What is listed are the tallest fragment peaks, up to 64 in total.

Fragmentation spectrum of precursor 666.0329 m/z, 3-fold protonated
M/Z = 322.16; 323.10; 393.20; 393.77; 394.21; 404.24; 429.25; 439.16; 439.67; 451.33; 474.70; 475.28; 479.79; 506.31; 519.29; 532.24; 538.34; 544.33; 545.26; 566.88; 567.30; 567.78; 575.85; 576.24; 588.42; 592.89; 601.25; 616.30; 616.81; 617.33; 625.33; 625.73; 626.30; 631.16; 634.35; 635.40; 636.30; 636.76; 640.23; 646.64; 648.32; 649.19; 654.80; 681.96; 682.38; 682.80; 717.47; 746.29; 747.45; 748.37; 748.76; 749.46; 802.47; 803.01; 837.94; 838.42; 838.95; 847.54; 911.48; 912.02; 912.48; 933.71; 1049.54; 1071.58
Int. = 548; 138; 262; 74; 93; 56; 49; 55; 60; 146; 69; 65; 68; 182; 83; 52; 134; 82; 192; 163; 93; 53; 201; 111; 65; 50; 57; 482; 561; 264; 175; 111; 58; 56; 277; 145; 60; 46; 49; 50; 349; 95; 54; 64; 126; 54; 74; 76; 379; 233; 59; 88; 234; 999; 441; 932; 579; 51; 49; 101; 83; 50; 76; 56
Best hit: [TMTpro]-VALEC[Carbamidomethyl]ADSVLQLAFR - high, 99%
Mass error: -0.8 ppm
Share of listed intensity explained: 43%
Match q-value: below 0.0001
Species: Streptomyces formicae
Order taken from the database: C5-D7
Annotated peaks: 322.16 -> y2 +FR | 393.20 -> y3 +A | 506.31 -> y4 +L | 634.35 -> y5 +Q | 747.45 -> y6 +L | 640.23 -> y11++ | 404.24 -> b1 +[TMTpro]-V | 475.28 -> b2 +A | 588.42 -> b3 +L | 717.47 -> b4 +E | 532.24 -> b7++ +C[Carbamidomethyl]AD | 575.85 -> b8++ +S | 625.33 -> b9++ +V | 681.96 -> b10++ +L | 802.47 -> b12++ +QL | 838.42 -> b13++ +A | 911.48 -> b14++ +F | 566.88 -> b8-H2O++ | 616.30 -> y5-H2O or b9-H2O++ | 635.40 -> y5 M+1 | 748.37 -> y6 M+1

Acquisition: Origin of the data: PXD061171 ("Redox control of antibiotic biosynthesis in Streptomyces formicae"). Organism of origin: Streptomyces formicae. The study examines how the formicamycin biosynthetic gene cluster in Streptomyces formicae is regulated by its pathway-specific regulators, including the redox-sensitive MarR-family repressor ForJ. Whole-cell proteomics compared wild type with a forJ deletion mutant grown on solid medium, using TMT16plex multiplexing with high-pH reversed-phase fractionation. The proteins were cleaved with trypsin. How were the spectra acquired? On Orbitrap Eclipse, using CID. Fragment m/z values are accurate only to about 0.5.